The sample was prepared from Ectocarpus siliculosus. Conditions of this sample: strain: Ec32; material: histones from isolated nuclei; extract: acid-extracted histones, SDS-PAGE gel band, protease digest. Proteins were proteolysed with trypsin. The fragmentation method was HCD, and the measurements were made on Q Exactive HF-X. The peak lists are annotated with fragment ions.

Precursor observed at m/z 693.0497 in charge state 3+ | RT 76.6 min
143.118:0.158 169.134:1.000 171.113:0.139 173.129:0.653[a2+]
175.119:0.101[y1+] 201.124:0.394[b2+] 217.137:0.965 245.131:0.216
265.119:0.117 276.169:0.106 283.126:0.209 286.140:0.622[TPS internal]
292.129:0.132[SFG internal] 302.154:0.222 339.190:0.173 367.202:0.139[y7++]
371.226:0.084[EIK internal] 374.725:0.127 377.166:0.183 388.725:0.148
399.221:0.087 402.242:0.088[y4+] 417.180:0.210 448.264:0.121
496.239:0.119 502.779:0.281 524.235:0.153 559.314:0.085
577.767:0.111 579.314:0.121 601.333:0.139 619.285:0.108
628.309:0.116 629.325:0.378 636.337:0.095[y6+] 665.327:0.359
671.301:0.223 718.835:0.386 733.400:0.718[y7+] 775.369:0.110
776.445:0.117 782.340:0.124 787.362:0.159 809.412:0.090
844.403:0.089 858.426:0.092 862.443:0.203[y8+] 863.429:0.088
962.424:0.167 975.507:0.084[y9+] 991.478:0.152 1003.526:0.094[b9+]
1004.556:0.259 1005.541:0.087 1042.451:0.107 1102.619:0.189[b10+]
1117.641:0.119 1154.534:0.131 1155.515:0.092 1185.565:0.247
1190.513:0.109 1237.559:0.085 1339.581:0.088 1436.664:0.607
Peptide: ISEIKFTPSVIEPSFGIGR
Match confidence: 0.90
Chemical formula: C96H153N23O28; Share of listed intensity explained: 27%; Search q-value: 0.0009; From protein: Glycyl-tRNA Synthetase (GlyRS, D7FJG6); Species: Ectocarpus siliculosus; Measured neutral mass: 2076.127 Da